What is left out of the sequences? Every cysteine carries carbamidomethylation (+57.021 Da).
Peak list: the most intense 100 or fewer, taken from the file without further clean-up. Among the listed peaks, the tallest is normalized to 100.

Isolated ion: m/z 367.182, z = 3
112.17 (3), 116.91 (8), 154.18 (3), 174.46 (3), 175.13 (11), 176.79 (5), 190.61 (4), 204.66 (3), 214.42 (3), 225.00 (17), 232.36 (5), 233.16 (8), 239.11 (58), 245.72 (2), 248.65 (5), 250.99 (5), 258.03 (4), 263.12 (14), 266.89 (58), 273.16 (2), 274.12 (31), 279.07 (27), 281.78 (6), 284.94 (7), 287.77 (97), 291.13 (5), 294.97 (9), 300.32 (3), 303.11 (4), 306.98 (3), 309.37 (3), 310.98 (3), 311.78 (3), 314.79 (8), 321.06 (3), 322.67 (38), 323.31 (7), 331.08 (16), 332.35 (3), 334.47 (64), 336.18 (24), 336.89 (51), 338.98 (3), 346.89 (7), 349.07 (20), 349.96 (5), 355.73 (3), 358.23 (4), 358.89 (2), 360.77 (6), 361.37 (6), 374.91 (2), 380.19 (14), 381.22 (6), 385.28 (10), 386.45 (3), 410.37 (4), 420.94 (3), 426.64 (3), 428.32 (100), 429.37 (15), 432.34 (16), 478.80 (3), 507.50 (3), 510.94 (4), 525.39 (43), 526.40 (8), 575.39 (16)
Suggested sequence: GRS[Phospho]PPPPPSK (prob. 0.90)
Mods: phosphorylation on S3
Calculated monoisotopic mass: 1098.5223 Da
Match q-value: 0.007
Precursor neutral mass: 1098.524 Da
Order not shown by the fragments: G1-P5, P8-K10
Peak annotations: b5-98^2+ 239.11, y5^2+ 263.12, b6-98^2+ 287.77, y3 331.08, precursor-98^3+ 334.47, b7-98^2+ 336.18, b6^2+ 336.89, b4-98 380.19, y4 428.32, y4 M+1 429.37, y5 525.39, y5 M+1 526.40, b5 575.39

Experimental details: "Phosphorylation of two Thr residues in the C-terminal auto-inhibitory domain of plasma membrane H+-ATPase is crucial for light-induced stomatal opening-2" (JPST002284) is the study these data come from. Sample origin: Arabidopsis thaliana. Experimental condition: material: guard cell protoplasts; extract: phosphopeptide enrichment (HAMMOC titania). Proteins were digested with trypsin. What were the spectra measured on? LTQ Orbitrap. MS2 resolution: low (0.5 m/z tolerance).